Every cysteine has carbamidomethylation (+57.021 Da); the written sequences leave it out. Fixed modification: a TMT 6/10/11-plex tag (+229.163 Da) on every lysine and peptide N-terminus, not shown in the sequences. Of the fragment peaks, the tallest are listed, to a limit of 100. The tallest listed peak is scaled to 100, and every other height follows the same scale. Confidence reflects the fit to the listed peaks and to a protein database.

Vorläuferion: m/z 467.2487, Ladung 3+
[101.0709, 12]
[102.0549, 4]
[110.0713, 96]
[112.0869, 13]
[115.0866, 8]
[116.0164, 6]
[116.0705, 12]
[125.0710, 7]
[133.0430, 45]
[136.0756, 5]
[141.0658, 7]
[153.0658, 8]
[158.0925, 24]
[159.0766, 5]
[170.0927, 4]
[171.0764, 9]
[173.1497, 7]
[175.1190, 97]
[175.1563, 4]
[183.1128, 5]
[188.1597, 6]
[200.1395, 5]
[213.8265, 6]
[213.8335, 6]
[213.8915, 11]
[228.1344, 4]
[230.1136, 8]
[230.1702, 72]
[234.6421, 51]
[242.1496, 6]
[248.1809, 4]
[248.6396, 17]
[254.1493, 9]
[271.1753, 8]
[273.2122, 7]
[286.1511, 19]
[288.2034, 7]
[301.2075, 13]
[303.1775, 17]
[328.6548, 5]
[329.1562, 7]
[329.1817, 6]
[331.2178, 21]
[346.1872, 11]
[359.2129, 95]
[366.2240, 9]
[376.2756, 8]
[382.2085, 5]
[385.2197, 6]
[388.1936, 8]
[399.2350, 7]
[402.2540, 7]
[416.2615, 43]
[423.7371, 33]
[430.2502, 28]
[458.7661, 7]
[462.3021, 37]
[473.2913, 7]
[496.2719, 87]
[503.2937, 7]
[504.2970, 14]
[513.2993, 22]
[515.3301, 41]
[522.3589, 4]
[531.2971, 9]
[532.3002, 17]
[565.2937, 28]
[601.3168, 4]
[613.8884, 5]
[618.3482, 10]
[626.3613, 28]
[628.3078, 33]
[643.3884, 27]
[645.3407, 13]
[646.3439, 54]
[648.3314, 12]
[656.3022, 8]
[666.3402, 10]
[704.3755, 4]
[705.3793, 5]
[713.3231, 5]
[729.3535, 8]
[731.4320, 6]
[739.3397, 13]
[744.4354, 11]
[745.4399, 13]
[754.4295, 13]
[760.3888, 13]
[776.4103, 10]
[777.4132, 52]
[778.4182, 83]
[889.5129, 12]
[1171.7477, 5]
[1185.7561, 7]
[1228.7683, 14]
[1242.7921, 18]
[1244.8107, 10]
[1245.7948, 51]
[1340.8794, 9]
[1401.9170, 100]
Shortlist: {"EHCTQVLQR": "99%"}
Bond coverage: 8 of 8; Organism: Homo sapiens; Measured neutral mass: 1398.724 Da; Residues whose order the peaks leave open: none
Labelled peaks: 175.1190 [y1], 110.0713 [imm. H], 359.2129 [b1], 496.2719 [b2], 230.1702 [whole tag], 133.0430 [imm. C(cam)], 416.2615 [y3], 515.3301 [y4], 628.3078 [a3], 626.3613 [y5-NH3], 643.3884 [y5], 158.0925 [y1-NH3], 331.2178 [a1], 286.1511 [y2-NH3], 303.1775 [y2], 248.6396 [b2++], 739.3397 [b4-H2O], 112.0869 [imm. R-NH3], 101.0709 [imm. Q], 744.4354 [y6], 656.3022 [b3], 399.2350 [y3-NH3], 329.1817 [int. TQV], 328.6548 [b3++], 102.0549 [imm. E]

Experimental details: The origin of the sample is Homo sapiens. The sample: material: esophageal biopsy; multiplexed: Barrett's esophagus, paired adjacent normal and non-Barrett's control biopsies. Proteins were subjected to digestion with trypsin. Instrument used: Q Exactive HF-X. Note that fragments of known charge are reported as if singly charged.